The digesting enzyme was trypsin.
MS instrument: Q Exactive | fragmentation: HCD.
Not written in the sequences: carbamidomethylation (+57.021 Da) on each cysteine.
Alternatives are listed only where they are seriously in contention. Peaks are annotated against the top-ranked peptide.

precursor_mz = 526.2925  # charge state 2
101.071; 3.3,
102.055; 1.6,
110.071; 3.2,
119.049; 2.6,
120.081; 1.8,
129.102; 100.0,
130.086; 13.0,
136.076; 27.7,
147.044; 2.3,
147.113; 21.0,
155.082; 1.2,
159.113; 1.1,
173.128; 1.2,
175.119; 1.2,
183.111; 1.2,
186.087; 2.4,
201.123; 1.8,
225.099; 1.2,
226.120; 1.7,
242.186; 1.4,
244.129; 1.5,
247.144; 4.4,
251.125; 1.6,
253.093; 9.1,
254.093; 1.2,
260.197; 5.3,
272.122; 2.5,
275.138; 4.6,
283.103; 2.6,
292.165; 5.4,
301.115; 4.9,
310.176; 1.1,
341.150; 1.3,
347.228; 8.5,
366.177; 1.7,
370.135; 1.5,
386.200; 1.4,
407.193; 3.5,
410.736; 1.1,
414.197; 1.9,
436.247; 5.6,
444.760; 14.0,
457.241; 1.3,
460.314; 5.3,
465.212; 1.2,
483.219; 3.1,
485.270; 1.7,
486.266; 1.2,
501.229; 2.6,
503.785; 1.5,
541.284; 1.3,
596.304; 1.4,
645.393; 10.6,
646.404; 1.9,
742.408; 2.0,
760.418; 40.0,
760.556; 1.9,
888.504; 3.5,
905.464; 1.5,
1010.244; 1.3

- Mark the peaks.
  y1 = 147.113 | y2 = 260.197 | y3 = 347.228 | y4 = 460.314 | y6 = 645.393 | y7 = 760.418 | y8 = 888.504 | y8^2 = 444.760 | b2 = 292.165 | b3 = 407.193 | b8 = 905.464 | y1-H2O = 129.102 | y1-NH3 = 130.086 | y2-H2O = 242.186 | y7-H2O = 742.408 | y8-NH3^2 = 436.247 | b2-NH3 = 275.138 | internal LS-CO = 173.128 | internal LS-H2O = 183.111 | internal GQ = 186.087 | internal LS = 201.123 | internal KD = 244.129 | internal DGQ = 301.115 | internal GQLS = 386.200 | internal DGQL = 414.197 | immonium Q = 101.071 | immonium Y = 136.076

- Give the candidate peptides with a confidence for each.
  YKDGQLSLK
Certainty: high
Next best: none close

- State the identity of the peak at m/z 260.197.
  mz=260.197; ion=y2; description=the last 2 residues (LK), charge 1+

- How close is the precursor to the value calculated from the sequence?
  The calculated m/z comes out at 526.2928, for an error of -0.5 ppm.

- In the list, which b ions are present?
  b2, b3 and b8.

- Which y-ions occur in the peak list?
  y1, y2, y3, y4, y6, y7 and y8.